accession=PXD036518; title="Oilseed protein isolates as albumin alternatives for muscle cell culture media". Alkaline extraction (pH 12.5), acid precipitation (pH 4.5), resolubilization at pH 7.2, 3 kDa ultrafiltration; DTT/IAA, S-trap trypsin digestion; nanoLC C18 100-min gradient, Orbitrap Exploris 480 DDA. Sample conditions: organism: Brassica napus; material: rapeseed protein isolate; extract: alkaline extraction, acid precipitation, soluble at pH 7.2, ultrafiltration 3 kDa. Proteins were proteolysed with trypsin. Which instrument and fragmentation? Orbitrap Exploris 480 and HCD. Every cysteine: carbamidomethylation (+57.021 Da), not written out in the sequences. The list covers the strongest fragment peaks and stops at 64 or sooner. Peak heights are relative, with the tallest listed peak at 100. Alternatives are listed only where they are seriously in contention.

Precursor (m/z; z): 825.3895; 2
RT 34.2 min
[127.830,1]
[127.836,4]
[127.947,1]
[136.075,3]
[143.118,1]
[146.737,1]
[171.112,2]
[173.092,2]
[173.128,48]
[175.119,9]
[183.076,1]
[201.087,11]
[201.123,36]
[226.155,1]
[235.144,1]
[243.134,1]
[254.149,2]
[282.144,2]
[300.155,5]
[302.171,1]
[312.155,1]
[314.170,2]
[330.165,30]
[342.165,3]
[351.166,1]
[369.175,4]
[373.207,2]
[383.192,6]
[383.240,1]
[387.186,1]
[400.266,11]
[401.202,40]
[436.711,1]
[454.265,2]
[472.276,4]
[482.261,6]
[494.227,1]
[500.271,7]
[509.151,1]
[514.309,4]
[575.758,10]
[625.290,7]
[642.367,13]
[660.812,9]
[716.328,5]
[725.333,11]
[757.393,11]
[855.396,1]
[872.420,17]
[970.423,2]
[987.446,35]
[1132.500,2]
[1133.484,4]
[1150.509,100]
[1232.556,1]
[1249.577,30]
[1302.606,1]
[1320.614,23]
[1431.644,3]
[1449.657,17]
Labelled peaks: y1 +R = 175.119, y3 +PK = 400.266, y4 +N = 514.309, y5 +Q = 642.367, y6 +D = 757.393, y7 +D = 872.420, y7^2+ = 436.711, y8 +D = 987.446, y8^2+ = 494.227, y9 +Y = 1150.509, y9^2+ = 575.758, y10 +V = 1249.577, y10^2+ = 625.290, y11 +A = 1320.614, y11^2+ = 660.812, y12 +E = 1449.657, y12^2+ = 725.333, b2 +SI = 201.123, b3 +E = 330.165, b4 +A = 401.202, b5 +V = 500.271, y3-17 = 383.240, y7-17 = 855.396, y8-17 = 970.423, y9-18 = 1132.500, y9-17 = 1133.484, y10-17 = 1232.556, y11-18 = 1302.606, y12-18 = 1431.644, y12-18^2+ = 716.328, b3-18 = 312.155, b4-18 = 383.192, b5-18 = 482.261, a2 = 173.128, a3 = 302.171, a4 = 373.207, a5 = 472.276, internal AV-28 = 143.118, internal AV = 171.112, internal EA-28 = 173.092, internal EA-18 = 183.076, internal EA = 201.087, internal PK = 226.155, internal IE = 243.134, internal EAV-18 = 282.144, internal EAV = 300.155, internal IEA = 314.170, internal YDDD = 509.151, imm Y = 136.075
Sequence: SIEAVYDDDQNPKR (99%)
Chemical formula: C69H108N20O27; Monoisotopic mass: 1648.7693 Da; Precursor mass error: -2.9 ppm; Intensity explained: 96%; Bond coverage: 11 of 13; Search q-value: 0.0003; Measured neutral mass: 1648.764 Da; Residues the ladder does not order: S1-I2, P12-K13